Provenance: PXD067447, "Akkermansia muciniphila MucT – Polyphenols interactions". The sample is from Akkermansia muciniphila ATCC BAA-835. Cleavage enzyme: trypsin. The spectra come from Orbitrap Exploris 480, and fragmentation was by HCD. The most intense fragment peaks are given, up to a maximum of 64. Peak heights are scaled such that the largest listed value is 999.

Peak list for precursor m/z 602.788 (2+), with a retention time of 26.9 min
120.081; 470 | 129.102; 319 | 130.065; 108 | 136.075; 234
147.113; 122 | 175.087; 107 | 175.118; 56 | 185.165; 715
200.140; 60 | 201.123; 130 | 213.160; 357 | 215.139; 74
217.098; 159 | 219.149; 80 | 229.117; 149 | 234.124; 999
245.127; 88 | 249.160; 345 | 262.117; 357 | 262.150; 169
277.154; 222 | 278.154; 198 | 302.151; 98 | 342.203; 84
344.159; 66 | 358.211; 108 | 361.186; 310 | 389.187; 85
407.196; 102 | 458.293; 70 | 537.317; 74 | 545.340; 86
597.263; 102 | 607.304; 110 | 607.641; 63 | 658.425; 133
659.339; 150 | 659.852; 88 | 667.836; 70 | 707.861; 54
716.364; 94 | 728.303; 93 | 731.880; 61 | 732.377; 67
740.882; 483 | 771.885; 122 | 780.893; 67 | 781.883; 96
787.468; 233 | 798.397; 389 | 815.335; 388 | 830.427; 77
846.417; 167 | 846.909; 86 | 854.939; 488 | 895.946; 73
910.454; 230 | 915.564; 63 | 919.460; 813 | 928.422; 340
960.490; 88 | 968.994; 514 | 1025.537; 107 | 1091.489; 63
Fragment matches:
| m/z | ion |
|---|---|
| 175.118 | y1 |
| 262.150 | y2 |
| 597.263 | y5 |
| 728.303 | y6 |
| 815.335 | y7 |
| 928.422 | y8 |
| 1091.489 | y9 |
| 277.154 | b2 |
| 245.127 | y2-NH3 |
| 249.160 | a2 |
| 136.075 | immonium Y |
Suggested sequence: IYISMYGDSR (0.99)
Mods: none; Molecular formula: C53H81N13O17S; Share of listed intensity explained: 17%; Bonds covered: 7 of 9; Taxon: Akkermansia muciniphila